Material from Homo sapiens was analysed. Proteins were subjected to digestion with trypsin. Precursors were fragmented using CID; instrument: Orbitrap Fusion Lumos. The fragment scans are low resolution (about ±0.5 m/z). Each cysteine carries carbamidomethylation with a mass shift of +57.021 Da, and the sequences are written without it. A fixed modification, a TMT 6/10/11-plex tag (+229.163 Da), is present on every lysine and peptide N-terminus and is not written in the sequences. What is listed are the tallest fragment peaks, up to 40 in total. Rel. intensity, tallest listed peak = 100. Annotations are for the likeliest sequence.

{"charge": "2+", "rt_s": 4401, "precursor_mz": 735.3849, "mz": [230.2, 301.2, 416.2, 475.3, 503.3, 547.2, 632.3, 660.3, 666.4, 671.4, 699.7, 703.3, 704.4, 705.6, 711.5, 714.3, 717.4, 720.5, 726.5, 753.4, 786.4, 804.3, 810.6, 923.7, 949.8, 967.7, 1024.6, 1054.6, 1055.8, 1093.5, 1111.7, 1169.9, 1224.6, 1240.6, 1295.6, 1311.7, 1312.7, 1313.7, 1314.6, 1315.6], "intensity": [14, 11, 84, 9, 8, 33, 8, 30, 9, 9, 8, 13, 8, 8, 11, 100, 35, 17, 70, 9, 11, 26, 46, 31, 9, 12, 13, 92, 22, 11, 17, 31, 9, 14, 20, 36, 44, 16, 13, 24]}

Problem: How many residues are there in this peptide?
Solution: Number of residues: 12.

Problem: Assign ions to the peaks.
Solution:
503.3,y5
666.4,y6
753.4,y7
810.6,y8
923.7,y9
1054.6,y10
1169.9,y11
301.2,b1
416.2,b2
547.2,b3
660.3,b4
717.4,b5
804.3,b6
967.7,b7
1024.6,b8
1111.7,b9
1224.6,b10
1295.6,b11
786.4,b6-H2O
1093.5,b9-H2O
632.3,a4
726.5,prec-H2O++

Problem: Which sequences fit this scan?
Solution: ADMLGSYGSLAR
Posterior probability: 0.99
Competing matches: none

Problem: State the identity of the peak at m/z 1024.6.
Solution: What appears at m/z 1024.6 is b8, namely the first 8 residues (ADMLGSYG), charge 1+.